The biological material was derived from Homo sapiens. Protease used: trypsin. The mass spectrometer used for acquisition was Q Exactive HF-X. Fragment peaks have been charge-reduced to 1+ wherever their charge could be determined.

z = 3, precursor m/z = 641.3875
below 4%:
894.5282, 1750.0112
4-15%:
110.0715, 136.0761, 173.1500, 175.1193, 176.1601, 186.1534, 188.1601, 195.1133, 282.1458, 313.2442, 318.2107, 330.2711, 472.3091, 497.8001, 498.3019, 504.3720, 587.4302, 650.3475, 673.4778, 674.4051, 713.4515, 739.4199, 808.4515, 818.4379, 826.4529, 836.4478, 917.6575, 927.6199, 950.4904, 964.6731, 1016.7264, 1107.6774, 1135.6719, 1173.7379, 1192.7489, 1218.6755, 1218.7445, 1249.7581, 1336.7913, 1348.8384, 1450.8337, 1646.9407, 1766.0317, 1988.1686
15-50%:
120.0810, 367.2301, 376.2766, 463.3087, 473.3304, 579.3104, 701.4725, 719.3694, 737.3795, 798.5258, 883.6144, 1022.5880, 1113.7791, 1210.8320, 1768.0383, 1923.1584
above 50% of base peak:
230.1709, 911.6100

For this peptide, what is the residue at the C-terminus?
Residue: lysine (K).

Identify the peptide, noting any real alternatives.
(tmt)-FC(cam)K(tmt)QILSNPK(tmt)
Probability correct: 0.99

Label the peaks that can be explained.
y1 = 376.2766 | y2 = 473.3304 | y4 = 674.4051 | b3 = 894.5282 | b4 = 1022.5880 | b5 = 1135.6719 | a5 = 1107.6774 | F immonium = 120.0810 | tag ion = 230.1709

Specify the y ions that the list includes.
y1, y2 and y4.

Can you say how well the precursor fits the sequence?
The error is -1.1 ppm, given a calculated m/z of 641.3882.

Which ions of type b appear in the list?
b3, b4 and b5.

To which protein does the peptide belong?
N-alpha-acetyltransferase 15, NatA auxiliary subunit (NAA15, Q9BXJ9), residues 32 to 41.